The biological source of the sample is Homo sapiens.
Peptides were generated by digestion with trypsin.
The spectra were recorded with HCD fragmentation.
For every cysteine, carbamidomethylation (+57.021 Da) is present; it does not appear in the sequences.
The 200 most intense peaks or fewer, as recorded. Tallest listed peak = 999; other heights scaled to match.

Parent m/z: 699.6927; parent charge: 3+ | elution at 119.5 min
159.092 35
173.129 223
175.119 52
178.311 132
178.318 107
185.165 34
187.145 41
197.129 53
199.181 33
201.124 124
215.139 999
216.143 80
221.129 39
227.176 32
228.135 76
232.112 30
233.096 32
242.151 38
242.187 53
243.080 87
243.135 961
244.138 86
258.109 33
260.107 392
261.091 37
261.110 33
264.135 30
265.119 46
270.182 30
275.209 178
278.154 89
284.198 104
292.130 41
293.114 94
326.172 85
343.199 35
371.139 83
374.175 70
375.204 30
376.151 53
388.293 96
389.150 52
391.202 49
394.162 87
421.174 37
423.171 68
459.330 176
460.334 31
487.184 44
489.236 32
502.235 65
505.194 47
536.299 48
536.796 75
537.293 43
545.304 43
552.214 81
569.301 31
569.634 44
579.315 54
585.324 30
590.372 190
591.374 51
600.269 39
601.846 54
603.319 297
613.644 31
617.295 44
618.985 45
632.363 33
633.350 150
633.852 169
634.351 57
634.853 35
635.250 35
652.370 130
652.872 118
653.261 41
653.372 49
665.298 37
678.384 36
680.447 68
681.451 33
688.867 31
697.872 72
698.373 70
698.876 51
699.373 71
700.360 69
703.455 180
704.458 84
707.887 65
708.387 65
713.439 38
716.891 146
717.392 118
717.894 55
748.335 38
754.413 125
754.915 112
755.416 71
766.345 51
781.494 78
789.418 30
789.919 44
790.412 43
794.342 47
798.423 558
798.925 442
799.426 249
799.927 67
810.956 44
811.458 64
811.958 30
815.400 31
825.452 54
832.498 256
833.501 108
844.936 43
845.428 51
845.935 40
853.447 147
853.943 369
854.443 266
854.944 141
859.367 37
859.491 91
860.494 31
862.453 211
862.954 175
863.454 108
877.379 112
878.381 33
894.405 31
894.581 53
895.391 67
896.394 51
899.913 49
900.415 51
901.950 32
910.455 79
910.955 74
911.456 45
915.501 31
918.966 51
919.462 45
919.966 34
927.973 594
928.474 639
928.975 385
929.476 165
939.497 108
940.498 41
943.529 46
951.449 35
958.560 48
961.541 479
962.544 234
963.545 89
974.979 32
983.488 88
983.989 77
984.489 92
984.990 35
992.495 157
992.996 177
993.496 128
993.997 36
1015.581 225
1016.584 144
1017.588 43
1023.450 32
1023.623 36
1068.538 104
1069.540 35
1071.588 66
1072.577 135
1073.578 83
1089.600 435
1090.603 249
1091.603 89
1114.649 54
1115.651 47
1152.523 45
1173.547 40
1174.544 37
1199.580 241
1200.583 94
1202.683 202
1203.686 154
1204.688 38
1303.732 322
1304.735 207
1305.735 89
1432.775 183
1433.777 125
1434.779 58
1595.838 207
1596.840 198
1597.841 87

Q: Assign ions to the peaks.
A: 275.209 (y2 +KK); 388.293 (y3 +L); 459.330 (y4 +A); 590.372 (y5 +M); 703.455 (y6 +L); 832.498 (y7 +E); 961.541 (y8 +E); 1089.600 (y9 +Q); 545.304 (y9²⁺); 1202.683 (y10 +L); 601.846 (y10²⁺); 1303.732 (y11 +T); 652.370 (y11²⁺); 1432.775 (y12 +E); 716.891 (y12²⁺); 1595.838 (y13 +Y); 798.423 (y13²⁺); 862.453 (y14²⁺ +Q); 927.973 (y15²⁺ +M); 618.985 (y15³⁺); 992.495 (y16²⁺ +E); 243.135 (b2 +LE); 374.175 (b3 +M); 502.235 (b4 +Q); 665.298 (b5 +Y); 794.342 (b6 +E); 895.391 (b7 +T); 943.529 (y8-H2O); 1071.588 (y9-H2O); 1072.577 (y9-NH3); 536.299 (y9-H2O²⁺); 536.796 (y9-NH3²⁺); 707.887 (y12-H2O²⁺); 789.418 (y13-H2O²⁺); 853.447 (y14-H2O²⁺); 853.943 (y14-NH3²⁺); 918.966 (y15-H2O²⁺); 983.488 (y16-H2O²⁺); 877.379 (b7-H2O); 215.139 (a2); 766.345 (a6); 232.112 (internal MQ-CO); 233.096 (internal EM-CO); 242.151 (internal LQ); 242.187 (internal LK); 243.080 (internal EM-H2O); 258.109 (internal QE); 260.107 (internal MQ); 261.091 (internal EM); 264.135 (internal QY-CO); 265.119 (internal YE-CO); 292.130 (internal QY); 293.114 (internal YE); 343.199 (internal TLQ); 371.139 (internal EMQ-H2O); 376.151 (internal YET-H2O); 389.150 (internal EMQ); 394.162 (internal YET); 421.174 (internal QYE); 423.171 (internal MQY); 552.214 (internal EMQY); 216.143 (a2 13C); 244.138 (b2 13C); 261.110 (internal MQ 13C); 460.334 (y4 13C); 537.293 (y9-NH3²⁺ 13C); 591.374 (y5 13C); 652.872 (y11²⁺ 13C); 653.372 (y11²⁺ 13C2); 704.458 (y6 13C); 708.387 (y12-H2O²⁺ 13C); 717.392 (y12²⁺ 13C); 717.894 (y12²⁺ 13C2); 789.919 (y13-H2O²⁺ 13C); 798.925 (y13²⁺ 13C); 799.426 (y13²⁺ 13C2); 799.927 (y13²⁺ 13C3); 833.501 (y7 13C); 854.443 (y14-NH3²⁺ 13C); 854.944 (y14-NH3²⁺ 13C2); 862.954 (y14²⁺ 13C); 863.454 (y14²⁺ 13C2); 878.381 (b7-H2O 13C); 896.394 (b7 13C); 919.462 (y15-H2O²⁺ 13C); 919.966 (y15-H2O²⁺ 13C2); 928.474 (y15²⁺ 13C); 928.975 (y15²⁺ 13C2); 929.476 (y15²⁺ 13C3); 962.544 (y8 13C); 963.545 (y8 13C2); 983.989 (y16-H2O²⁺ 13C); 984.489 (y16-H2O²⁺ 13C2); 984.990 (y16-H2O²⁺ 13C3); 992.996 (y16²⁺ 13C); 993.496 (y16²⁺ 13C2); 993.997 (y16²⁺ 13C3); 1073.578 (y9-NH3 13C); 1090.603 (y9 13C); 1091.603 (y9 13C2); 1203.686 (y10 13C); 1204.688 (y10 13C2); 1304.735 (y11 13C); 1305.735 (y11 13C2); 1433.777 (y12 13C); 1434.779 (y12 13C2); 1596.840 (y13 13C); 1597.841 (y13 13C2)

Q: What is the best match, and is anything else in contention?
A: {"LEMQYETLQEELMALKK": "99%"}